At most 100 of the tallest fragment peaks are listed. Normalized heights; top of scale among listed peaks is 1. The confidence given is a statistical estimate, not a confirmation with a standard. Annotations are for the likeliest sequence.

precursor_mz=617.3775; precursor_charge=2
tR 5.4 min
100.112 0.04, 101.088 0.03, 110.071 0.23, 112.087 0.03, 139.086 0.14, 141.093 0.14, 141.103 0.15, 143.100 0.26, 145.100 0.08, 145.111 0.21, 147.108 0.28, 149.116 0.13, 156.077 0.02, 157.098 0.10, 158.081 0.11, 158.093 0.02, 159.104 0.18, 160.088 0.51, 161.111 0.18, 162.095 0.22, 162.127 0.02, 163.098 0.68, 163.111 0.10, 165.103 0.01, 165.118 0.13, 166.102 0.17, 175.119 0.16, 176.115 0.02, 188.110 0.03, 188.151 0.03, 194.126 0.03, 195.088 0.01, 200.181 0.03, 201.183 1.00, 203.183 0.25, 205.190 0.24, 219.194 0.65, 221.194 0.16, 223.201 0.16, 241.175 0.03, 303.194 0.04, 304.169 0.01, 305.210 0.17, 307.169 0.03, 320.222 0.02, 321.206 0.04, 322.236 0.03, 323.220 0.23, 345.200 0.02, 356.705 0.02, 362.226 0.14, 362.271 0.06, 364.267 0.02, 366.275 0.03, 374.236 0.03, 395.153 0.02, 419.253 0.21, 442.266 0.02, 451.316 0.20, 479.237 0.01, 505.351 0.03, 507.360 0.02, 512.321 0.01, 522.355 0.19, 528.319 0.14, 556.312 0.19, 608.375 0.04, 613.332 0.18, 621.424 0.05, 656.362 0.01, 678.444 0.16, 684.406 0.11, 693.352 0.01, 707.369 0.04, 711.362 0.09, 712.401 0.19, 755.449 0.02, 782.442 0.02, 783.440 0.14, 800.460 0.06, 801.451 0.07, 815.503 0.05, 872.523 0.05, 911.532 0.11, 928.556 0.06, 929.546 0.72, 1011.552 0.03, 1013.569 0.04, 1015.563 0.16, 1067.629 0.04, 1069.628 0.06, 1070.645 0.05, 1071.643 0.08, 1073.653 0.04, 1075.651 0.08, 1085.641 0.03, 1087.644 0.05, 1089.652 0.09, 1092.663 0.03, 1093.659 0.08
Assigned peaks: y1 = 451.316; y2 = 522.355; y3 = 621.424; y4 = 678.444; y5 = 815.503; y6 = 872.523; b2 = 419.253; b3 = 556.312; b4 = 613.332; b4++ = 307.169; b5 = 712.401; b5++ = 356.705; b6 = 783.440; a3 = 528.319; a5 = 684.406; a6 = 755.449; precursor-H2O++ = 608.375; immonium H = 110.071; cleaved tag = 305.210
Candidates: {"[+304.2054]-GGHGVAK[+304.2054]": "99%"}
Mods: an iTRAQ 8-plex tag on the N-terminus and an iTRAQ 8-plex tag on K7
Elemental formula: C40[13C]14H92N16[15N]2O14
Theoretical neutral mass: 1232.7451 Da
Intensity explained: 20%
Cleavages seen: 6 of 6
Protein: Cytochrome c oxidase subunit 4 (A0A3Q1HIX4)
Observed mass: 1232.740 Da

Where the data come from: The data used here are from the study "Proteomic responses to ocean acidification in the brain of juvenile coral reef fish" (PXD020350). The sample material stems from Acanthochromis polyacanthus. The sample: material: whole brain; time: juvenile, 5 weeks old; extract: protein, tryptic peptides, SCX fractionated; mixed channels: control and elevated CO2 (short-term, long-term, inter-generational) for sensitive and tolerant parental phenotypes. Digestion of the proteins employed trypsin. Note that the instrument was Q Exactive HF.